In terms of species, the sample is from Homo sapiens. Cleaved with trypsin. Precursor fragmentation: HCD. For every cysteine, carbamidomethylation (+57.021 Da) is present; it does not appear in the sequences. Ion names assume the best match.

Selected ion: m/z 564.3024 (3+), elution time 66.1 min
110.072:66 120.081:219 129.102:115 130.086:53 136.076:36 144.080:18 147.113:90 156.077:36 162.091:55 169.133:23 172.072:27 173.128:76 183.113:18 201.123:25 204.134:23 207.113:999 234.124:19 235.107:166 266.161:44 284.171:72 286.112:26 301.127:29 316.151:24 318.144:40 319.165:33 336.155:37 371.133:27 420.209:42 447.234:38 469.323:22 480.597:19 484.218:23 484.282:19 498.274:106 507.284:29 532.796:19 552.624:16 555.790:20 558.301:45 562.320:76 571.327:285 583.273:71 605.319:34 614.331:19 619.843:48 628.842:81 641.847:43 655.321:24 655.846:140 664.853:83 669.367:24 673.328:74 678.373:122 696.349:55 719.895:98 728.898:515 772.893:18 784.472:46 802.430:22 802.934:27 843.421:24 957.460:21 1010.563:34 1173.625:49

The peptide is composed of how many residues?
Number of residues: 14.

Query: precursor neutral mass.
1689.885 Da, from (m/z − 1.00728) × 3.

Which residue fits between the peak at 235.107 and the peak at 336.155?
Observed difference: 101.048. Matching residue: threonine (T). Residue mass: 101.048.

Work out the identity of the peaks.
{"207.113": "a2+", "728.898": "y12++", "571.327": "y9++", "120.081": "immonium F", "235.107": "b2+", "678.373": "y11++", "129.102": "y1-H2O+", "719.895": "y12-H2O++", "147.113": "y1+", "628.842": "y10++", "173.128": "int TV-CO", "562.320": "y9-H2O++", "673.328": "y5+", "284.171": "y2+", "110.072": "immonium H", "130.086": "y1-NH3+", "558.301": "prec-H2O+++", "266.161": "y2-H2O+", "318.144": "b3-H2O+", "447.234": "y3+", "336.155": "b3+", "136.076": "immonium Y", "301.127": "int YH", "802.934": "y13++ isotope", "201.123": "int TV", "655.321": "y5-H2O+", "669.367": "y11-H2O++", "316.151": "int TVD", "469.323": "int IRAK", "802.430": "y13++", "772.893": "b13++", "183.113": "int TV-H2O"}

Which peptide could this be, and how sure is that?
SFTVDIRAKPEYHK (prob. 0.99)

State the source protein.
Vigilin (HDLBP, Q00341), residues 727 to 740.

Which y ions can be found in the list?
y1, y2, y3, y5, y9, y10, y11, y12 and y13.

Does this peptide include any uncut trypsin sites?
1 altogether: after R7.

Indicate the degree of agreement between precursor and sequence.
Calculated m/z 564.3019 implies an error of +0.9 ppm.